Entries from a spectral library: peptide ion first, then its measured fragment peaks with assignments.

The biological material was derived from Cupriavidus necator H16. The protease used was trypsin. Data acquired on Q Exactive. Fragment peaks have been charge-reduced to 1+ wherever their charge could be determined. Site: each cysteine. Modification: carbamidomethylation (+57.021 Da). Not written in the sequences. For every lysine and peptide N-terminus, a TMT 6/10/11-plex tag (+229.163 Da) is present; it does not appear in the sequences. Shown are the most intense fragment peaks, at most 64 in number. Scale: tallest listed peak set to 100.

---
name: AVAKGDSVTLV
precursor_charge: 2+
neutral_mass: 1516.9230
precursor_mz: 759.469
mz_values: [110.07,120.08,136.08,141.10,169.10,173.15,175.12,176.16,186.15,187.15,188.16,215.14,230.17,252.14,267.11,270.15,273.21,301.21,315.26,329.24,343.26,372.28,376.28,377.24,393.24,400.28,427.31,430.29,448.32,471.32,476.31,477.31,499.35,513.33,514.37,531.34,539.34,645.42,670.45,691.93,828.58,842.49,929.53,1000.61,1000.63,1028.60,1059.66,1087.66,1155.72,1158.73,1186.73,1243.77,1259.78,1269.76,1287.77,1297.80,1341.81,1359.81,1372.86,1400.86,1418.87,1452.91,1499.93,1515.94]
intensity_values: [6,6,5,8,15,9,9,9,5,10,6,5,100,4,6,9,12,23,6,4,13,6,16,19,6,21,4,7,4,4,4,6,4,4,5,10,4,12,6,6,7,16,5,5,87,6,8,44,4,36,35,19,13,27,57,4,4,27,8,20,12,22,6,8]
annotation: [null,null,null,null,null,null,null,null,null,null,null,null,"cleaved tag",null,null,null,"a1","b1",null,null,null,"a2",null,null,null,"b2",null,null,null,"b3",null,null,null,null,null,null,null,null,null,"b10-H2O 2+","b4",null,null,null,"b6",null,"a7","b7",null,"a8","b8",null,"a9","b9-H2O","b9",null,null,null,"a10","b10",null,null,null,null]
Confidence: high, 99%

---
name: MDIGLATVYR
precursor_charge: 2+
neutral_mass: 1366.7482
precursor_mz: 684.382
mz_values: [101.07,102.06,104.05,110.07,112.09,115.09,116.07,120.08,136.08,141.10,143.12,155.08,158.09,159.09,167.09,169.10,173.15,175.12,183.15,186.15,199.11,201.12,206.09,211.15,212.10,213.09,227.10,230.17,239.10,240.14,287.20,301.21,301.25,315.26,321.16,329.24,343.26,359.03,361.21,376.28,386.26,447.32,476.24,499.35,636.36,646.34,699.37,731.43,749.44,759.43,779.44,803.51,830.47,892.53,913.50,931.51,989.57,1007.55,1025.56,1088.64,1195.62,1212.64,1274.70,1367.76]
intensity_values: [8,7,11,17,6,4,5,24,29,6,6,5,12,6,7,10,10,47,5,8,4,6,5,4,7,5,5,84,5,6,4,5,5,6,11,7,9,14,7,27,4,9,27,5,6,17,4,5,5,15,8,6,15,22,8,9,10,8,5,5,5,49,31,100]
annotation: [null,null,"imm. M",null,"imm. R-NH3",null,null,null,"imm. Y",null,null,null,"y1-NH3",null,null,null,null,"y1",null,null,null,null,null,null,null,null,null,"cleaved tag",null,null,null,null,null,null,"y2-NH3",null,null,null,"b1",null,null,null,"b2",null,null,"b4",null,"a5",null,"b5","y7",null,"b6","y8","b7-H2O","b7",null,"y9",null,null,null,null,null,"parent"]
Confidence: high, 99%

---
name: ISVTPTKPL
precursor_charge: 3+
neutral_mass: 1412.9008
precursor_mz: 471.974
mz_values: [102.06,110.07,120.08,132.08,136.08,143.12,144.08,166.05,170.06,171.11,173.09,173.15,175.12,183.15,186.15,199.15,201.12,229.16,230.17,292.70,313.25,315.26,330.27,343.26,371.76,376.28,386.26,412.28,415.25,430.29,441.30,447.32,456.34,469.30,477.33,487.31,501.36,511.35,527.38,529.36,538.36,556.37,560.40,586.38,586.41,602.41,612.39,624.43,630.41,681.43,687.46,697.45,709.52,737.52,779.43,784.52,824.46,845.53,942.49,1157.77,1185.77,1332.68,1350.82,1370.76]
intensity_values: [3,7,19,3,6,3,4,4,5,6,10,8,8,7,6,3,3,60,100,5,5,11,5,22,17,18,3,5,6,33,4,9,11,5,10,5,10,13,44,28,8,9,4,6,6,3,5,5,18,4,4,5,4,8,3,7,4,4,5,19,15,4,5,12]
annotation: [null,null,null,null,null,null,null,null,null,null,null,null,null,null,null,null,null,"y2","cleaved tag",null,null,"a1",null,"b1",null,null,null,"b2-H2O",null,"b2",null,null,null,null,null,null,"a3","b3-H2O",null,"b3","int PTK-H2O","int PTK",null,null,"y3","a4","b4-H2O",null,"b4",null,"y4",null,null,null,null,"y5",null,null,null,"a7","b7",null,null,null]
Confidence: high, 99%